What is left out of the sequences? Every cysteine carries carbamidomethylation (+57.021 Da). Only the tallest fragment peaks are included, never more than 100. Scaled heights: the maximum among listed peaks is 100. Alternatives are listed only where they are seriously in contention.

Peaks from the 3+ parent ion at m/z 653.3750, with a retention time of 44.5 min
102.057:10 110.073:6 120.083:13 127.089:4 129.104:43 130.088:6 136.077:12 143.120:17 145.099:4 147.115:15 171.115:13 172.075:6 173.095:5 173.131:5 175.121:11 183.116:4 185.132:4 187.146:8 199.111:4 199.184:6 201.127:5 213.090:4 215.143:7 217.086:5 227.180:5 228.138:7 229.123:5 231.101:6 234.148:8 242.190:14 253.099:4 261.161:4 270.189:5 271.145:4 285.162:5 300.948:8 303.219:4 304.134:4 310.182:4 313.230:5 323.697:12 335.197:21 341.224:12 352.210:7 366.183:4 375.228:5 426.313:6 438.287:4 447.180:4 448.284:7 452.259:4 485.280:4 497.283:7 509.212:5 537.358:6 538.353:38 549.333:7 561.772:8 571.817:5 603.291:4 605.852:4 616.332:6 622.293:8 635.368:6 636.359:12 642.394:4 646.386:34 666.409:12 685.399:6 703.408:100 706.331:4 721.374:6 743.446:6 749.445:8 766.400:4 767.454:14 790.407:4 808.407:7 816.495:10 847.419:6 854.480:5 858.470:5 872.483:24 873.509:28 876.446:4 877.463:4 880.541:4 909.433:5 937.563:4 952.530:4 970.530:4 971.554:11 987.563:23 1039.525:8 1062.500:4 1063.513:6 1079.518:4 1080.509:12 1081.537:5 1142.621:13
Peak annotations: y(7) = 703.408 | y(1)-H2O = 129.104 | y(6) = 646.386 | y(9) = 873.509 | b(8) = 872.483 | y(10) = 987.563 | y(3) = 335.197 | y(1) = 147.115 | b(2) = 242.190 | b(11) = 1142.621 | y(6)++ = 323.697 | b(9) = 971.554 | y(8) = 816.495 | immonium E = 102.057 | y(2) = 234.148 | y(5) = 549.333 | GLG internal = 228.138 | y(4) = 448.284 | y(7)++ = 352.210 | y(1)-NH3 = 130.088 | b(7) = 743.446 | b(4) = 426.313 | y(7)-H2O = 685.399 | b(8)-H2O = 854.480 | b(11)++ = 571.817 | NGL internal = 285.162 | b(3) = 313.230 | y(10)-NH3 = 970.530 | b(6) = 642.394 | SETE internal = 447.180 | VNG internal = 271.145 | y(10)-H2O++ = 485.280
Assignment: LKAISETEVNGLGPTITSK
ID confidence: 99%
Molecular formula: C85H148N22O30 | Backbone bonds with an ion: 16 of 18 | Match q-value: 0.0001 | From protein: Tagatose-6-phosphate kinase (pfkB, A0AAW9JNJ3)

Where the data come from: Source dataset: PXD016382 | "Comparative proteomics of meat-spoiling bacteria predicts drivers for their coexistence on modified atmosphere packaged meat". Experimental condition: material: bacterial cells; medium: meat simulation medium; time: exponential growth phase. The protein sample was treated with trypsin for digestion. Acquisition: HCD on Q Exactive HF-X.